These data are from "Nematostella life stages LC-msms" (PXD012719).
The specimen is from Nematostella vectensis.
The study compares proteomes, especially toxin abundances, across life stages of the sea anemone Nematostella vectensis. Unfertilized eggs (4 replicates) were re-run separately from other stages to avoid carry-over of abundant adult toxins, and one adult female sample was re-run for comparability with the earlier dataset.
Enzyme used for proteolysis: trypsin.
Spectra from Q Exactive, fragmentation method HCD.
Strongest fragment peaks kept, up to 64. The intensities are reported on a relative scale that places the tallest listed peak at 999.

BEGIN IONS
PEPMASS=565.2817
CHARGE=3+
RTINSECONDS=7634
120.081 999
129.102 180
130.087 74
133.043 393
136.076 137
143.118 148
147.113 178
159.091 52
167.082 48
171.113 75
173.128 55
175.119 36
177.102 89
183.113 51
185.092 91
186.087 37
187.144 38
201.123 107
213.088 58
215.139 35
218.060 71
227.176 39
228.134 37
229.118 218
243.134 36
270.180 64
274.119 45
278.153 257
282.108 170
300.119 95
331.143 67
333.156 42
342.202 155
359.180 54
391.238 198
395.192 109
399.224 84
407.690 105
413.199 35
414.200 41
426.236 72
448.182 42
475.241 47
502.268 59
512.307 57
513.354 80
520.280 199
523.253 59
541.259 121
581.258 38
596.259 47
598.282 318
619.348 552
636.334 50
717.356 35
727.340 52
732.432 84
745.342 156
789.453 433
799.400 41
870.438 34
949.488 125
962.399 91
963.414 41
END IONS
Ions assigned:
147.113,y1
278.153,y2
391.238,y3
520.280,y4
619.348,y5
732.432,y6
789.453,y7
949.488,y8
475.241,y8++
213.088,b2
300.119,b3
413.199,b4
541.259,b5
598.282,b6
962.399,b9
129.102,y1-H2O
130.087,y1-NH3
502.268,y4-H2O
282.108,b3-H2O
395.192,b4-H2O
523.253,b5-H2O
581.258,b6-NH3
727.340,b7-H2O
185.092,a2
143.118,GI-CO internal
171.113,GI internal
173.128,SI-CO internal
183.113,SI-H2O internal
186.087,QG internal
201.123,SI internal
215.139,EI-CO internal
218.060,C[Carbamidomethyl]G internal
229.118,VE internal
243.134,EI internal
270.180,GIV internal
331.143,C[Carbamidomethyl]GI internal
333.156,QGF internal
342.202,IVE internal
399.224,GIVE internal
426.236,PSIQ internal
120.081,immonium F
133.043,immonium C(cam)
Call: DPSIQGFC[Carbamidomethyl]GIVEIMK
Probability: 99%
Could also be: -
Modified residues: carbamidomethylation on C8 | Elemental formula: C74H120N18O23S2 | Theoretical neutral mass: 1692.8215 Da | Explained intensity: 83% | Bonds covered: 13 of 14 | Species: Nematostella vectensis | Neutral mass: 1692.823 Da | Order not fixed by the main ion series: D1-P2